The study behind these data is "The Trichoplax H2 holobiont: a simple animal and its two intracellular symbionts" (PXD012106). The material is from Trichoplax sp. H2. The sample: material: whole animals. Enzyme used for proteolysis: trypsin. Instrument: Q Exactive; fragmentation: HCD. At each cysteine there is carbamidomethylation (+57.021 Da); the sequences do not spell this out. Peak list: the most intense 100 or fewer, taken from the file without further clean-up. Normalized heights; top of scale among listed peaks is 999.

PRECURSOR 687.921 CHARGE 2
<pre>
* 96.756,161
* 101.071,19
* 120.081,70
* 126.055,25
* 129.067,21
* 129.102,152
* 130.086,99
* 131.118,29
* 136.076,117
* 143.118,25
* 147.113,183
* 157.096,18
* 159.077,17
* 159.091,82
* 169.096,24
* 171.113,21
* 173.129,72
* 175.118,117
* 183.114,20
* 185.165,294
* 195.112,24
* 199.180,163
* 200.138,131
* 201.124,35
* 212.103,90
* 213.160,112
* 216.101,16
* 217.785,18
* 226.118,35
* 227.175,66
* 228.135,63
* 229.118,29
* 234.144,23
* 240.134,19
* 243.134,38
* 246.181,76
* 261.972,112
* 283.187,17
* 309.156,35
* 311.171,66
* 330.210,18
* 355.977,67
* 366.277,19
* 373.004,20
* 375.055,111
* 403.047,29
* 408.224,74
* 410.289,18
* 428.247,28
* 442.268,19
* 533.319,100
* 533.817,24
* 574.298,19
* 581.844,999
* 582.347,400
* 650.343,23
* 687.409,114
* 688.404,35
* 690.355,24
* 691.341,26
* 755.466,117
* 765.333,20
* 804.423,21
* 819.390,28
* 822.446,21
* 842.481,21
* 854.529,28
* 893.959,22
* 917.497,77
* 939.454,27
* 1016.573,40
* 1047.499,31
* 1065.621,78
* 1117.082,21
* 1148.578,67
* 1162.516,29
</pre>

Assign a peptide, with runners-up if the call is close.
VLPPNVPGEILVK
How sure: 99%

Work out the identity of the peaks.
129.102 (y1-H2O); 130.086 (y1-NH3); 147.113 (y1); 185.165 (a2); 195.112 (int PP); 199.180 (int IL-CO); 212.103 (int PN); 213.160 (b2); 227.175 (int IL); 243.134 (int EI); 246.181 (y2); 309.156 (int PPN); 311.171 (int PNV); 408.224 (int PPNV); 533.319 (y10^2); 533.817 (y10^2+i); 581.844 (y11^2); 582.347 (y11^2+i); 755.466 (y7); 854.529 (y8); 1016.573 (b10); 1065.621 (y10)

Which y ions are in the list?
y1, y2, y7, y8, y10 and y11.

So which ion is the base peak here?
That peak, m/z 581.844, is y11^2: the last 11 residues (PPNVPGEILVK), charge 2+.

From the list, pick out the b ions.
b2 and b10.

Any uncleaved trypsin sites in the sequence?
No, none.